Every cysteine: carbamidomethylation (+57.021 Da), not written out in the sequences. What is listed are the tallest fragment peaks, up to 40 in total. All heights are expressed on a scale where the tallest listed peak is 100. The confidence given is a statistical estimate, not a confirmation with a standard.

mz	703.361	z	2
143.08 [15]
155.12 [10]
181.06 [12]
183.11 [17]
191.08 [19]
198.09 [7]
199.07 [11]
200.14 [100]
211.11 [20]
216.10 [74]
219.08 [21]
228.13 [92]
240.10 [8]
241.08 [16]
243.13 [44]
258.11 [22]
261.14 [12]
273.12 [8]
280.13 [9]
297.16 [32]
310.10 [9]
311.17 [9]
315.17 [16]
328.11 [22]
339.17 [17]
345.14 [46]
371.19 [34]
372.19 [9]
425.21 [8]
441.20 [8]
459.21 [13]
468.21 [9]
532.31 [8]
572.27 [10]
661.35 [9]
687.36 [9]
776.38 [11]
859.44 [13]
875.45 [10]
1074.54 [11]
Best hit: SMIAQVDESQGLK (leaning, 80%)
Ion assignments: y5 at 532.31, y6 at 661.35, y7 at 776.38, y8 at 875.45, y10 at 1074.54, b2 at 219.08, a2 at 191.08

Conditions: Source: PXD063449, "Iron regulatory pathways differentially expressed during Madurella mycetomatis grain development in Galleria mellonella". Sample: Madurella mycetomatis. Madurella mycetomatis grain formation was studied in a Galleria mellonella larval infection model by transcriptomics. Experimental condition: strain: MM55; material: mycelia; treatment: iron limitation; time: 7 days; medium: iron-deplete yeast nitrogen base with glucose and glutamine, pH 6.5; extract: SDS lysate, FASP tryptic digest. Enzymatic digestion was performed using trypsin. Setup: Q Exactive, HCD.